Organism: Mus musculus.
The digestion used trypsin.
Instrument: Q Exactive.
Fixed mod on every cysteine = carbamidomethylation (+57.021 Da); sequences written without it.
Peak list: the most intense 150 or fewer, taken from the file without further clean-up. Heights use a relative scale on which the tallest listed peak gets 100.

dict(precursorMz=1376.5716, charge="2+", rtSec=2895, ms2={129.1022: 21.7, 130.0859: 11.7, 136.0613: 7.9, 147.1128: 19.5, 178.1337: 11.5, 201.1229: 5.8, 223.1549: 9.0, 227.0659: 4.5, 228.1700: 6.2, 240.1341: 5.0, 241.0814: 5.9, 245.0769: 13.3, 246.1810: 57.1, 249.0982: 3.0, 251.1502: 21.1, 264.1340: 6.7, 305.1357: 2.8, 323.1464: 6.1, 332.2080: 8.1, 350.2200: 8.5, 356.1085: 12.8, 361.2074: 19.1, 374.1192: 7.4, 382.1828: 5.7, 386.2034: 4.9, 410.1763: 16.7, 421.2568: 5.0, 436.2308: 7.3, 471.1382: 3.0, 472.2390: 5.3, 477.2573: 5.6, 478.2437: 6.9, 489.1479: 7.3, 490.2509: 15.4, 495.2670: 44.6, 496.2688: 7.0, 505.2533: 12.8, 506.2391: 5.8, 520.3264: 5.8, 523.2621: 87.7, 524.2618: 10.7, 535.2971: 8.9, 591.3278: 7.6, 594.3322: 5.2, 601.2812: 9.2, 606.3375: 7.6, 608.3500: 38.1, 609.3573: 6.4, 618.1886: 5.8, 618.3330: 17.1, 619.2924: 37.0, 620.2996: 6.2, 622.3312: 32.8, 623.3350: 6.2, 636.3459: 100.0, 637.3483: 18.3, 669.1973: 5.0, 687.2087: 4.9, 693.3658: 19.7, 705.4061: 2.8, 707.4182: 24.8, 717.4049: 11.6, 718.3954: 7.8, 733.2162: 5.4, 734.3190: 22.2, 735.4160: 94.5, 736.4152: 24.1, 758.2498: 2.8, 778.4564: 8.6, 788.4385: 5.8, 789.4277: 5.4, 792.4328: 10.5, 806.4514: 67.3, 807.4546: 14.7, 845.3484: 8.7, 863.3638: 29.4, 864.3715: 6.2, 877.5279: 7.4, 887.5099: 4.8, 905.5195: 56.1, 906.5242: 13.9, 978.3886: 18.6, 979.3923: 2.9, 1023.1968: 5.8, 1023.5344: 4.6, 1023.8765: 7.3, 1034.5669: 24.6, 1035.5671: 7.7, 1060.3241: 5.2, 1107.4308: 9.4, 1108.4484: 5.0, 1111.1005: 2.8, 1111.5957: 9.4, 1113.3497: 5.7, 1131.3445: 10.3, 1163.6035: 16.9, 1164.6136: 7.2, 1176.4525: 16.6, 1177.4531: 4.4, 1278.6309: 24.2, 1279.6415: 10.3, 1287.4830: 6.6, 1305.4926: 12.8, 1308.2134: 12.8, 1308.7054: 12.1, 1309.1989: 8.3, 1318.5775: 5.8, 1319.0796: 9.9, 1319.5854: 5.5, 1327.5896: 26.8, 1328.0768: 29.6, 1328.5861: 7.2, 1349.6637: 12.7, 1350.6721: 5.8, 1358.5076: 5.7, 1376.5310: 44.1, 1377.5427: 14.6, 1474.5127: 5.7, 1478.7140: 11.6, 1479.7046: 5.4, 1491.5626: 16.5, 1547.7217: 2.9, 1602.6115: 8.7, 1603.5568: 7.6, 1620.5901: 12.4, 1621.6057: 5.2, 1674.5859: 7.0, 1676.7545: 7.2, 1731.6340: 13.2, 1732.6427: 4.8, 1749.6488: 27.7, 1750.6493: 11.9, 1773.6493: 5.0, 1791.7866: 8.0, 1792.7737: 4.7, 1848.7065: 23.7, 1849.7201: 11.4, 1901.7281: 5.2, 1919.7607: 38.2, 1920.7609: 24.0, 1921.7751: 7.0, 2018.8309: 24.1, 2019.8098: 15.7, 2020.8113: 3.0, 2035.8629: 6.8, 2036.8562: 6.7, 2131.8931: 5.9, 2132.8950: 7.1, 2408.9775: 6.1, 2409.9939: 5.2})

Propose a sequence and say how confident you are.
* ISGQHLVAVEEDAES(ph)EDEDEEDVK (near certain, 99%)

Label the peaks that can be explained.
129.10: y1-H2O
130.09: y1-NH3
147.11: y1
201.12: b2
223.15: HL-CO internal
227.07: ED-H2O internal
228.17: y2-H2O
240.13: b3-H2O
245.08: ED internal
246.18: y2
251.15: HL internal
323.15: GQH internal
350.22: HLV internal
356.11: EED-H2O internal
361.21: y3
374.12: EED internal
386.20: b4
410.18: SGQH internal
421.26: HLVA internal
436.23: GQHL internal
472.24: y4-H2O
489.15: EDED internal
490.25: y4
495.27: a5
496.27: a5+i
505.25: b5-H2O
506.24: b5-NH3
523.26: b5
524.26: b5+i
601.28: y5-H2O
608.35: a6
609.36: a6+i
618.33: b6-H2O
619.29: y5
620.30: y5+i
636.35: b6
637.35: b6+i
707.42: a7
717.40: b7-H2O
734.32: y6
735.42: b7
736.42: b7+i
778.46: a8
788.44: b8-H2O
789.43: b8-NH3
806.45: b8
807.45: b8+i
845.35: y7-H2O
863.36: y7
864.37: y7+i
877.53: a9
887.51: b9-H2O
905.52: b9
906.52: b9+i
978.39: y8
979.39: y8+i
1034.57: b10
1035.57: b10+i
1107.43: y9
1163.60: b11
1164.61: b11+i
1176.45: y10-H3PO4
1177.45: y10-H3PO4+i
1278.63: b12
1279.64: b12+i
1305.49: y11-H3PO4
1327.59: parent-H3PO4²⁺
1349.66: b13
1350.67: b13+i
1474.51: y12
1478.71: b14
1479.70: b14+i
1491.56: y13-H3PO4
1547.72: b15-H3PO4
1620.59: y14-H3PO4
1621.61: y14-H3PO4+i
1749.65: y15-H3PO4
1750.65: y15-H3PO4+i
1791.79: b17-H3PO4
1848.71: y16-H3PO4
1849.72: y16-H3PO4+i
1919.76: y17-H3PO4
1920.76: y17-H3PO4+i
1921.78: y17-H3PO4+2i
2018.83: b18
2035.86: b19-H3PO4
2036.86: b19-H3PO4+i
2131.89: y19-H3PO4
2132.90: y19-H3PO4+i
2408.98: b22-H3PO4
2409.99: b22-H3PO4+i